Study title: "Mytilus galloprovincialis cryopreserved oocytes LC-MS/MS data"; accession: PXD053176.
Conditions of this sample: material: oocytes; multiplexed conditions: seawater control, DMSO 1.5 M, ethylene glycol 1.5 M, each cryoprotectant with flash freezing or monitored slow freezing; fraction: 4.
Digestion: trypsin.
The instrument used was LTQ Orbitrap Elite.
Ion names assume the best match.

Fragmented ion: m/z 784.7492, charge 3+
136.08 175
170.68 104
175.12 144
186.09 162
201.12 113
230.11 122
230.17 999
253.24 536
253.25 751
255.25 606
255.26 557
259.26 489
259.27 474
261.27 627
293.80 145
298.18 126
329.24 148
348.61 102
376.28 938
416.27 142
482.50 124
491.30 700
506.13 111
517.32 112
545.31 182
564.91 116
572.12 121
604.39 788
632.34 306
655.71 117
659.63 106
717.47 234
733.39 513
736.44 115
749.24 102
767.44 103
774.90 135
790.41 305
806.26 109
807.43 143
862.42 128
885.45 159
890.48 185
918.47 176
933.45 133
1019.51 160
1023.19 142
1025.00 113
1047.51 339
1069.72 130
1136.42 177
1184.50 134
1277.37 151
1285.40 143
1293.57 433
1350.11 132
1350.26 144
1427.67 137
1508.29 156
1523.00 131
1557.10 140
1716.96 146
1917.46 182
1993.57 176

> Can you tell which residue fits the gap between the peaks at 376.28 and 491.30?
Taking the difference yields 115.02, in agreement with aspartate (D), residue mass 115.03.

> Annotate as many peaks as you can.
y1 +K(+229.16) (376.28); y2 +D (491.30); y3 +L (604.39); y4 +L (717.47); b1 +(+229.16)-V (329.24); b2 +S (416.27); b3 +E (545.31); b4 +S (632.34); b5 +T (733.39); b6 +G (790.41); b7 +Q (918.47); b8 +E (1047.51); b10 +MD (1293.57); a3 (517.32); a7 (890.48); a8 (1019.51); cleaved tag (230.17)

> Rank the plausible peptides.
(+229.16)-VSESTGQEMDLTQLLDK(+229.16)
Conf.: 0.99